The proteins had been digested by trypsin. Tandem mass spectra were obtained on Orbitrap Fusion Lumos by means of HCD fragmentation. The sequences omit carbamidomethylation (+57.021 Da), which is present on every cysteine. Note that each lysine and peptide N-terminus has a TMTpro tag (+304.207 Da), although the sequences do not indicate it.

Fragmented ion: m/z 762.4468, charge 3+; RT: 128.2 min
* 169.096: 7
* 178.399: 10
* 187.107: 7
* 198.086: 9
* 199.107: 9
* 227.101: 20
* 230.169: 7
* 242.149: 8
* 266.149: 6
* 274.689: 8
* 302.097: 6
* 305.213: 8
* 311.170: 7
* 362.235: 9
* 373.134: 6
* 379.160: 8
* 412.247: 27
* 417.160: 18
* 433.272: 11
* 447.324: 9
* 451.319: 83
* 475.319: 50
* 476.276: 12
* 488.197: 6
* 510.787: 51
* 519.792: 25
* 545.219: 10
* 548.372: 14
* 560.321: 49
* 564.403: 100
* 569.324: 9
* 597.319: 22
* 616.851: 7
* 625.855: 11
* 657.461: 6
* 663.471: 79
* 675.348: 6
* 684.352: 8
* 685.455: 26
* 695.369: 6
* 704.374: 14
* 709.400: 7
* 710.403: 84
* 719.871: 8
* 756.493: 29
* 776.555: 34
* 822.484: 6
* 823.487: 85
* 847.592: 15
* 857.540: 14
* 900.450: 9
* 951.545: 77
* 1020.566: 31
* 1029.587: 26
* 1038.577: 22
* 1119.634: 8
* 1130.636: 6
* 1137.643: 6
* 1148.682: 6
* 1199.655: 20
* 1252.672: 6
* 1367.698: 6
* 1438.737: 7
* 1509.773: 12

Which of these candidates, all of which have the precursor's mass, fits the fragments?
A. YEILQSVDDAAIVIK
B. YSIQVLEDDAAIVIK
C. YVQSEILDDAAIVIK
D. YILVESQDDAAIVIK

Choice A, YEILQSVDDAAIVIK.

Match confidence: 99%
Peak annotations: internal SV-H2O 169.10 | internal SV 187.11 | internal LQ 242.15 | internal DDA 302.10 | tag ion 305.21 | internal DDAA 373.13 | internal SVDD 417.16 | y1 451.32 | y2 564.40 | a2 569.32 | b2 597.32 | y3 663.47 | b3 710.40 | y4 776.56 | b4 823.49 | y5 847.59 | b5 951.55 | b6-H2O 1020.57 | b6 1038.58 | b7-H2O 1119.63 | b7 1137.64 | y8 1148.68 | b8 1252.67 | b9 1367.70 | b10 1438.74 | b11 1509.77